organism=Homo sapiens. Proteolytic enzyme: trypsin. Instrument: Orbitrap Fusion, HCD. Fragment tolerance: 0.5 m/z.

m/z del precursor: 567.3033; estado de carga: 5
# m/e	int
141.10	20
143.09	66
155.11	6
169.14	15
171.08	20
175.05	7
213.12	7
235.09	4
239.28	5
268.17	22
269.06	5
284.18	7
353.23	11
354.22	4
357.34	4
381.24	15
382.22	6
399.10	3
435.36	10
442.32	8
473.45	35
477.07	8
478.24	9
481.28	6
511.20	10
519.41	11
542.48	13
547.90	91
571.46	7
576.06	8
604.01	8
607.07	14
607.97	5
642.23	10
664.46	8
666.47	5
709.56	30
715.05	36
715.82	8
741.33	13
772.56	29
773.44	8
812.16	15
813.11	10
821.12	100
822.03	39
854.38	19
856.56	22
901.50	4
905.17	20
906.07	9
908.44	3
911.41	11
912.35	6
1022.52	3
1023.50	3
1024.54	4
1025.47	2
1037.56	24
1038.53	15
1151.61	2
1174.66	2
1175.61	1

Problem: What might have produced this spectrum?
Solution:
1. GLMELHMVLPAPDTDEKNGLNLLRR: 0.99

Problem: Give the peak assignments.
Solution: a2 = 143.09, b2 = 171.08, y1 = 175.05, b3-H2O = 284.18, y12+++ = 477.07, y8++ = 478.24, y9++ = 542.48, y14+++ = 547.90, y15+++ = 571.46, y16+++ = 604.01, y10++ = 607.07, y12++ = 715.05, y13++ = 772.56, b7 or y14-H2O++ = 812.16, y14++ = 821.12, y15++ = 856.56, y16++ = 905.17, b8 = 911.41, b8 13C = 912.35, b9 = 1024.54, b9 13C = 1025.47, b11-H2O = 1174.66, b11-H2O 13C = 1175.61

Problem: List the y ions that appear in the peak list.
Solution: y1, y8, y9, y10, y12, y13, y14, y15 and y16.

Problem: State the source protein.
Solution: Stalled ribosome sensor GCN1 (GCN1, Q92616), residues 1105 to 1129.

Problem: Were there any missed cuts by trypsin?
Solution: Yes, 2: after K17 and R24.